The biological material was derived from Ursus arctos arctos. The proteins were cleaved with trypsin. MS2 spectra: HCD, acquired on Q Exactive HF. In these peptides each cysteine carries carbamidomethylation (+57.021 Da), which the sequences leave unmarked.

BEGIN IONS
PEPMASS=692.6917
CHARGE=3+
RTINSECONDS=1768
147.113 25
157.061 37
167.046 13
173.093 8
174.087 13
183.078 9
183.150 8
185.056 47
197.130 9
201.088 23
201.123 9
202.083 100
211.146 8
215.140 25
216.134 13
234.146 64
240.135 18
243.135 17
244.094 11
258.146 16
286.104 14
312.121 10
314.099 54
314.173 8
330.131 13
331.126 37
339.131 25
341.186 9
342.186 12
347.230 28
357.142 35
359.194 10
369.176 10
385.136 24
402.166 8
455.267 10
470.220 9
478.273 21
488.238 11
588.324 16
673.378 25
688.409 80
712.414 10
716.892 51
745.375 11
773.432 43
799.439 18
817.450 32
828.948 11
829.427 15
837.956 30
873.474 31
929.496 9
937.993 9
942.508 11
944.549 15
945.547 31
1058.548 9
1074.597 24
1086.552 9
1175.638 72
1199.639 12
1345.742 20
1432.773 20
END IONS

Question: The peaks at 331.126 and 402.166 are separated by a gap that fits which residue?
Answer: The match is alanine (A): gap 71.040, residue mass 71.037.

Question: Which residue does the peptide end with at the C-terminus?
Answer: The residue is lysine (K).

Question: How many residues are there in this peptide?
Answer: Residue count: 19.

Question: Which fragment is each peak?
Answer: 202.083 b2; 688.409 y6; 1175.638 y10; 234.146 y2; 314.099 b3-NH3; 716.892 y13++; 185.056 b2-NH3; 773.432 y14++; 331.126 b3; 817.450 y7; 945.547 y8; 873.474 y16++; 837.956 y15++; 347.230 y3; 147.113 y1; 673.378 y12++; 215.140 internal-IT; 1074.597 y9; 385.136 b4-NH3; 201.088 internal-EA; 478.273 y4; 1432.773 y13; 1345.742 y12; 799.439 y7-H2O; 240.135 internal-EK-H2O; 243.135 internal-EL; 258.146 internal-EK; 588.324 y10++; 216.134 y2-H2O; 330.131 internal-EAE; 174.087 a2; 342.186 internal-PLM; 488.238 internal-TEKE; 828.948 y15-H2O++; 244.094 internal-NE; 359.194 internal-TEK; 455.267 internal-PLML; 312.121 internal-EAE-H2O; 201.123 internal-LS; 183.078 internal-EA-H2O; 937.993 y17++; 197.130 internal-IT-H2O; 183.150 internal-PL-CO; 402.166 b4; 211.146 internal-PL; 314.173 internal-AEL; 173.093 internal-EA-CO

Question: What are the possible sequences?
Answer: SNEAELSGITEKEPLMLSK
Confidence: 0.99
Lower-ranked matches: -